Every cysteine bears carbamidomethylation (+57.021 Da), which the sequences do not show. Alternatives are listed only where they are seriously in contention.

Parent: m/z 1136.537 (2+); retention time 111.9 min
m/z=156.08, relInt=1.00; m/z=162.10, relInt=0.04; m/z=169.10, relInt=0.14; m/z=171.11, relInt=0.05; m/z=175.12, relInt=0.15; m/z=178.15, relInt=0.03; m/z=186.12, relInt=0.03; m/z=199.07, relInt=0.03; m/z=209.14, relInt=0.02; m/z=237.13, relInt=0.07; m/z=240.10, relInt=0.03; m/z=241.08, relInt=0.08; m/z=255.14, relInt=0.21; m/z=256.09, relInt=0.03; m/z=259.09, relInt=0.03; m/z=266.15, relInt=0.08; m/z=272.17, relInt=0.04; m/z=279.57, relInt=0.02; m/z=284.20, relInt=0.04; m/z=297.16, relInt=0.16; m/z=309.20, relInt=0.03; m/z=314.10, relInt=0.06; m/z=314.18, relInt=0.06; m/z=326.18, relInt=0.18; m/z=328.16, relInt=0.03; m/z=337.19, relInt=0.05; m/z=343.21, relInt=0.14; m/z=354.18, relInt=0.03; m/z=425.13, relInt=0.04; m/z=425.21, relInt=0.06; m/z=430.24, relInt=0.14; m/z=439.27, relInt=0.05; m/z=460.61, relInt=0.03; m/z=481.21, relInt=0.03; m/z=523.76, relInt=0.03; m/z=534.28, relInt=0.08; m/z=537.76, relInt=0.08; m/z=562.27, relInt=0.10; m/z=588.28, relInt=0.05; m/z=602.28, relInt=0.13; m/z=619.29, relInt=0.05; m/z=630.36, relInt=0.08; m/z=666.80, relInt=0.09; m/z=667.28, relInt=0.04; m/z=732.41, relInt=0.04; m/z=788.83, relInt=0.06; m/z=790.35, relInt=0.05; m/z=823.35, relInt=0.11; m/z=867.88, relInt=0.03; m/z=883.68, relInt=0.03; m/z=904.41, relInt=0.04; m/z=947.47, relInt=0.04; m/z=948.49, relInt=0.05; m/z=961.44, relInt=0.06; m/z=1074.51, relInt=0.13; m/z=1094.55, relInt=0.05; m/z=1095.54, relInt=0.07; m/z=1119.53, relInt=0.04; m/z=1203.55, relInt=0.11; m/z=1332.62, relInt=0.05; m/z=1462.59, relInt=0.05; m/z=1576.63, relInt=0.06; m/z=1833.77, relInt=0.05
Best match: PAQQHGGGGGGGLEEEDSAVLAVH
Chance of being right: 99%
Modifications: none
Molecular formula: C94H146N30O36
Calculated mass: 2271.0516 Da
Bonds covered: 16 of 23
Taxon: Chlamydomonas reinhardtii
Peptide ends: one end was not made by the enzyme
Residues the ladder does not order: P1-A2, E16-D17, S18-V20
Assigned peaks: 156.08 (y1); 169.10 (b2); 171.11 (int GL); 237.13 (y2-H2O); 241.08 (int EE-H2O); 255.14 (y2); 259.09 (int EE); 284.20 (int AVL); 297.16 (b3); 326.18 (y3); 425.21 (b4); 439.27 (y4); 481.21 (b12²⁺); 534.28 (a5); 537.76 (b13²⁺); 562.27 (b5); 602.28 (b14²⁺); 619.29 (b6); 666.80 (b15²⁺); 788.83 (b17²⁺); 790.35 (b9); 823.35 (b18-H2O²⁺); 904.41 (b11); 961.44 (b12); 1074.51 (b13); 1203.55 (b14)

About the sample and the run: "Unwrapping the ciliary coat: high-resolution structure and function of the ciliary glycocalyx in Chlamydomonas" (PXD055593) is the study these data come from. The analysed material came from Chlamydomonas reinhardtii. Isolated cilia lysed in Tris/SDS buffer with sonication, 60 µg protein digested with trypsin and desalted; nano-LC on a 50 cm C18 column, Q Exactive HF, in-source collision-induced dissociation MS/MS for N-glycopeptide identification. The sample: strain: M32; genotype: wild type; material: isolated cilia. The proteins were cleaved with trypsin. Spectra from Q Exactive HF, fragmentation method HCD.